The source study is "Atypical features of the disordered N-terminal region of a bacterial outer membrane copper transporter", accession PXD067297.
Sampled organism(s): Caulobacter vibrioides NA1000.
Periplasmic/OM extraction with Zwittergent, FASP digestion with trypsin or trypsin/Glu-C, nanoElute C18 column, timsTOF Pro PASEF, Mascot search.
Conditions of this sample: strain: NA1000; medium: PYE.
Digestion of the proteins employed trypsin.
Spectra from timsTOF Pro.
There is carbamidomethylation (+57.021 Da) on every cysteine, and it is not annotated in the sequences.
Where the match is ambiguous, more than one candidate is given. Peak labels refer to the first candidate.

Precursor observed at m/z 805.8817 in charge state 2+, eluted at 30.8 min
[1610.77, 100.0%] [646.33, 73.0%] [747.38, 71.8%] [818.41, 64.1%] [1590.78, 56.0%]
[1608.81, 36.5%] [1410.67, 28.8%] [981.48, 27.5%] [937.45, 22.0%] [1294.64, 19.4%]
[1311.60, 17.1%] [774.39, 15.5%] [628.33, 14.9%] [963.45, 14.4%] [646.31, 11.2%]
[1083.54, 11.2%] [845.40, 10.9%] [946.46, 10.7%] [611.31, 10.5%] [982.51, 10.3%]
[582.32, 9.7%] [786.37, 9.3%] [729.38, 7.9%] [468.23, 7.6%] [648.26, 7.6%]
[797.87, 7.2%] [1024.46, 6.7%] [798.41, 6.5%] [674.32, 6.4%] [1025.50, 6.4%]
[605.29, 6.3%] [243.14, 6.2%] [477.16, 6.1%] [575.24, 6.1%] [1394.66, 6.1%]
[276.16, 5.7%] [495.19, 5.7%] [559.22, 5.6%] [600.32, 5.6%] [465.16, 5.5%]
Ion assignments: 937.45 -> y8; 1024.46 -> y9; 674.32 -> b6; 468.23 -> b4-H2O
Best match: EWGLTSPDANIDHR [60%]
Observed mass: 1609.749 Da